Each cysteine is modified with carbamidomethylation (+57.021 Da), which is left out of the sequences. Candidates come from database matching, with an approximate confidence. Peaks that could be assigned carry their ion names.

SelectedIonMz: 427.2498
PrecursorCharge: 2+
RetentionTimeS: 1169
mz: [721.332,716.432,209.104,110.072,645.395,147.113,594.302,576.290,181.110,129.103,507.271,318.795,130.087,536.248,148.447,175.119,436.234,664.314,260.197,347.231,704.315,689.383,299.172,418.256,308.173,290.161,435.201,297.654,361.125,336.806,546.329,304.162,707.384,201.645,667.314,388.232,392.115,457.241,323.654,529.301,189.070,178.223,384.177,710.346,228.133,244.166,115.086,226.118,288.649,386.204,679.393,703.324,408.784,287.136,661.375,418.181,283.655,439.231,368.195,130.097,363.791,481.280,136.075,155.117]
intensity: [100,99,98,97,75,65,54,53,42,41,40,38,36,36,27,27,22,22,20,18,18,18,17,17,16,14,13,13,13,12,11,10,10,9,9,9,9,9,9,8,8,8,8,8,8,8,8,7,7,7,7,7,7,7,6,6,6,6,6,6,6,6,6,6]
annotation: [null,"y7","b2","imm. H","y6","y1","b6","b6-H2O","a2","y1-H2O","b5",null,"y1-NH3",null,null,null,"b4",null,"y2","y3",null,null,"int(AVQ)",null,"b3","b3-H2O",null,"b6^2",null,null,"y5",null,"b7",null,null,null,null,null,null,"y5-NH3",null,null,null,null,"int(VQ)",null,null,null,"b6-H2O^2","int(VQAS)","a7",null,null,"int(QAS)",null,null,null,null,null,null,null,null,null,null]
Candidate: HAVQASIK
P(correct): 99%
Modifications: none
Mass error: +3.9 ppm
Share of listed intensity explained: 62%
Bond coverage: 7 of 7
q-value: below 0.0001
Measured neutral mass: 852.485 Da
Likely co-fragmented peptide: MGQTMER, 2+, precursor 426.69. Ions: y1 175.119, b2 189.070, y2 304.162, y3 435.201, y4 536.248, y5 664.314, y6 721.332

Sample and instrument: The digest was prepared with trypsin. Fragmentation: HCD; instrument: Orbitrap Fusion Lumos.